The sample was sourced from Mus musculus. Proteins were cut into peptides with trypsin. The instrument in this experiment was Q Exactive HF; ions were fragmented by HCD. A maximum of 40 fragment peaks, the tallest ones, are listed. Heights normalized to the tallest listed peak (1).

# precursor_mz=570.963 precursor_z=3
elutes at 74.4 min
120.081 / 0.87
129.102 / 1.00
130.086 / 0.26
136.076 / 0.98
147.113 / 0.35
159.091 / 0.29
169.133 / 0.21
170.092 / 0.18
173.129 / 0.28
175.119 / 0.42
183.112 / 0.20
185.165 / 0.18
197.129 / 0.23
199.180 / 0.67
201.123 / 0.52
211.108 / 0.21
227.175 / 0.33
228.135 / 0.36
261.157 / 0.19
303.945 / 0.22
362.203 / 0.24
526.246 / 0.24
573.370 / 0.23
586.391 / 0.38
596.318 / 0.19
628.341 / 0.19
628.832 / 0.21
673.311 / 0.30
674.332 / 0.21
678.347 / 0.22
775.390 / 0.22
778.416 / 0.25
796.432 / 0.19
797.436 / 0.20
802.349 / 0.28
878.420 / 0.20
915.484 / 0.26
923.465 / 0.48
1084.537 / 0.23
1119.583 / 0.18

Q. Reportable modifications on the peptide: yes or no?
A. No modifications to list.

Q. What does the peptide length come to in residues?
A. Number of residues: 13.

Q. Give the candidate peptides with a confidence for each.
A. RIYYLSLEFYMGR (0.99)

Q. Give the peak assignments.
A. imm. F = 120.081, imm. Y = 136.076, y1 = 175.119, y4 = 526.246, b4 = 596.318, y5 = 673.311, b6-18 = 778.416, b6 = 796.432, y6 = 802.349

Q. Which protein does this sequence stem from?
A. Glycogen phosphorylase, muscle form (Pygm, Q9WUB3), residues 82 to 94 (shared; other genes: 2).

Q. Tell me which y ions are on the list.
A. y1, y4, y5 and y6.